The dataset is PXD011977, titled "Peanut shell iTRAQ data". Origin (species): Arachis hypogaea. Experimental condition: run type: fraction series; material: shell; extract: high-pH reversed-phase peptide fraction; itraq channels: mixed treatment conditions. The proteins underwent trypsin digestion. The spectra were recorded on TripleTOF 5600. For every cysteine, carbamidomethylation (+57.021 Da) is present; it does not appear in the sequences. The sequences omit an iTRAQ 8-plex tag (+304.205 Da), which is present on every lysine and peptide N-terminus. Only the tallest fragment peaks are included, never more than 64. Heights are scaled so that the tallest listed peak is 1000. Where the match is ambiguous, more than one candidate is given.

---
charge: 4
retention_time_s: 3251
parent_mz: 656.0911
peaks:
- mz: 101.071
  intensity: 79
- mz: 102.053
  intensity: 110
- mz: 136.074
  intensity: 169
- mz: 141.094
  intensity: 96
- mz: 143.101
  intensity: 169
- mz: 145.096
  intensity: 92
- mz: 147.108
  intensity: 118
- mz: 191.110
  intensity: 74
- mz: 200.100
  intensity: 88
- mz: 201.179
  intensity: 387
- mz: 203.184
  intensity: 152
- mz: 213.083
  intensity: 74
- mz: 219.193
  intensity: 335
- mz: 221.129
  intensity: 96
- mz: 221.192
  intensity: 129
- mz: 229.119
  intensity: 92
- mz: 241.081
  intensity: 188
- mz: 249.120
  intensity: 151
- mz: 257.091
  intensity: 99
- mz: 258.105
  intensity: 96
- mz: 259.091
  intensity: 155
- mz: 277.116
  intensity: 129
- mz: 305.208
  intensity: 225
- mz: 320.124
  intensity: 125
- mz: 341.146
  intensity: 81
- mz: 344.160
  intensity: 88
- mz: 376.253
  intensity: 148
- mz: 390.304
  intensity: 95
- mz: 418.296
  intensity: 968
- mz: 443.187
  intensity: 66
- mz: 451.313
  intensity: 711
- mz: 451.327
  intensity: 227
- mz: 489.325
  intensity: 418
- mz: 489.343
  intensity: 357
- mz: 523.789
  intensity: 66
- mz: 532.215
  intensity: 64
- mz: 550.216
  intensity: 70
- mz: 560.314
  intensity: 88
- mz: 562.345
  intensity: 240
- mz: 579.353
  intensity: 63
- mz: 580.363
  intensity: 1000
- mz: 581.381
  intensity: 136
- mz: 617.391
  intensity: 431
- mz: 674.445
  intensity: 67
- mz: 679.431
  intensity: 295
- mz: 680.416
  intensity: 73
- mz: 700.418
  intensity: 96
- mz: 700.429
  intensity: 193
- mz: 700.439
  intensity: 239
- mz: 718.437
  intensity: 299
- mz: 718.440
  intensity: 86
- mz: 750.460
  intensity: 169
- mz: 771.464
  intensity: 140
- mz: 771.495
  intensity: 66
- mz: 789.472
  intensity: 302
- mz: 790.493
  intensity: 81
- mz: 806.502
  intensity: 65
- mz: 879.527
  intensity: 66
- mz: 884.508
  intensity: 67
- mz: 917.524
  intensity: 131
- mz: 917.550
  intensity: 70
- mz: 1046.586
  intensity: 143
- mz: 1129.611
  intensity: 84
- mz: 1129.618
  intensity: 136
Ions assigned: y1 451.313 | y2 580.363 | y3 679.431 | y4 750.460 | b1 418.296 | b2 489.325 | b3 617.391 | b4 718.440 | b5 789.472 | b6 917.524 | b7 1046.586 | y2-H2O 562.345 | b4-H2O 700.429 | b5-H2O 771.464 | b8-H2O 1129.618 | a1 390.304 | internal-AQ 200.100 | internal-TF-CO 221.129 | internal-VE 229.119 | internal-EE-H2O 241.081 | internal-TF 249.120 | internal-EE 259.091 | internal-FE 277.116 | internal-FGD 320.124 | imm Q 101.071 | imm E 102.053
Peptide: LAQTAQETFGDFEEAVEK
Posterior probability: 0.99
Lower-ranked matches: n/a
Mods: only the fixed ones
Chemical formula: C102[13C]14H181N27[15N]2O39
Cleavages seen: 11 of 17
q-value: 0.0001
Neutral mass: 2620.335 Da
Order not fixed by the main ion series: T8-E14